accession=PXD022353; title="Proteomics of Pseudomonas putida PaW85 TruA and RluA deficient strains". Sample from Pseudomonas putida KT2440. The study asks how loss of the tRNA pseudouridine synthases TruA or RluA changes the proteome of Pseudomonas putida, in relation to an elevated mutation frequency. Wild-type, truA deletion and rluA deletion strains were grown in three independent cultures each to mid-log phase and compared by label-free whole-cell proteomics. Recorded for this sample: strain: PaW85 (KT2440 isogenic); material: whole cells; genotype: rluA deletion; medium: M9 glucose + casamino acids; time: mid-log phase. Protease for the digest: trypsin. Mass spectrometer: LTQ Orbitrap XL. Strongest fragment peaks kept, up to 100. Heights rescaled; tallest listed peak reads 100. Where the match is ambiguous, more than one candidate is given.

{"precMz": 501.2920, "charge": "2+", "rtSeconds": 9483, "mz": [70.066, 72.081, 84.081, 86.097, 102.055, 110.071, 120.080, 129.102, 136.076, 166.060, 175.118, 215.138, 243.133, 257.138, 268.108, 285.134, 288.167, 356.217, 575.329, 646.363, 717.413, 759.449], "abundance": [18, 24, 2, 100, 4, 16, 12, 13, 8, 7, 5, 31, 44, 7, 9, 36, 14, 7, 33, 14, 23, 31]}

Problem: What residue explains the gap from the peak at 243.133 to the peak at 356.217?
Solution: Spacing 113.084 -> leucine or isoleucine (L/I), residue mass 113.084.

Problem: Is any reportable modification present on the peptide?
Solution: No, there is none to report.

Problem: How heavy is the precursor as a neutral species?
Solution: It is 1000.569 Da, since (m/z − 1.00728) × 2 gives that value.

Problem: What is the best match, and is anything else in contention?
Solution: LELAPFGVR (almost certain)

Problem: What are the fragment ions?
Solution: {"175.118": "y1", "575.329": "y5", "288.167": "y5²⁺", "646.363": "y6", "759.449": "y7", "243.133": "b2", "356.217": "b3", "215.138": "a2", "70.066": "imm P", "72.081": "imm V", "86.097": "imm L/I", "102.055": "imm E", "120.080": "imm F"}

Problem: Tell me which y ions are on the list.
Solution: y1, y5, y6 and y7.